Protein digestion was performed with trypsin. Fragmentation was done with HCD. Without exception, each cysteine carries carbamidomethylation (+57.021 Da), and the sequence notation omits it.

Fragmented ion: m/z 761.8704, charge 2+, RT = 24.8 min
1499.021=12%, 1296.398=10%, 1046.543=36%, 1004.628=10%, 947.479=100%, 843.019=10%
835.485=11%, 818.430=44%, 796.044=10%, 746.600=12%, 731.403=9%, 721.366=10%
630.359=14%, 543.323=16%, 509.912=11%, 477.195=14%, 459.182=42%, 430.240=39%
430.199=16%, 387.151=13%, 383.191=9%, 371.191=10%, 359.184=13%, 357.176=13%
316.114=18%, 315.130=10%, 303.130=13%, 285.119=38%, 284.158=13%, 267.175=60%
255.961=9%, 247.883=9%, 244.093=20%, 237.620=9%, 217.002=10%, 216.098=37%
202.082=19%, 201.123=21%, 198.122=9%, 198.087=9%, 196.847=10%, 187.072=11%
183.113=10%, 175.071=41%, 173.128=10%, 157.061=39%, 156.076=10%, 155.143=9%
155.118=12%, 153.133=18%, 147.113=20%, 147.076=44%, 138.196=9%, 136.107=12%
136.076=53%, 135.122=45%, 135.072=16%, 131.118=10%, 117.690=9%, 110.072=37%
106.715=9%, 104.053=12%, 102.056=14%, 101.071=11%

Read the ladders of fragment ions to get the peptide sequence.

At charge 2+, a precursor m/z of 761.8704 gives a neutral mass of 1521.726 Da.

y series, C-terminal end first, starting from the mass of water plus a proton (19.018):
y1 153.133: +134.115 = K(+6.02)
y2 267.175: +114.042 = N
y3 430.240: +163.065 = Y
y4 543.323: +113.083 = L/I
y5 630.359: +87.036 = S
y6 731.403: +101.044 = T
y7 818.430: +87.027 = S
y8 947.479: +129.049 = E
y9 1046.543: +99.064 = V
What remains between the final y ion and the whole peptide (MH+)? 476.19 = a gap of unknown composition

b series | from N-terminus | start H+ (1.007):
b2 175.071: +174.064 = perhaps S + S
b 477.195: +302.124 = a gap of unknown composition

Combined: [gap 174.064][gap 302.124]VESTSLYNK[Label:13C(6)]. These steps give only the mass of each gap. L = Leu or Ile.

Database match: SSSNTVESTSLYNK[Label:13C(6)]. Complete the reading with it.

SS weighs 174.064, for the gap of 174.064.
SNT weighs 302.123, for the gap of 302.124.
Peptide mass: 1521.725 Da (calculated).

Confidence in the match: 99%
Annotated peaks: 153.13 is y1; 267.18 is y2; 430.24 is y3; 543.32 is y4; 630.36 is y5; 731.40 is y6; 818.43 is y7; 947.48 is y8; 1046.54 is y9; 175.07 is b2; 477.20 is b5; 135.12 is y1-H2O; 136.11 is y1-NH3; 157.06 is b2-H2O; 244.09 is b3-H2O; 459.18 is b5-H2O; 147.08 is a2; 173.13 is internal-TV-CO; 183.11 is internal-TV-H2O; 198.09 is internal-NT-H2O; 201.12 is internal-TV; 202.08 is internal-SN; 216.10 is internal-NT; 285.12 is internal-SNT-H2O; 303.13 is internal-SNT; 102.06 is imm(E); 136.08 is imm(Y)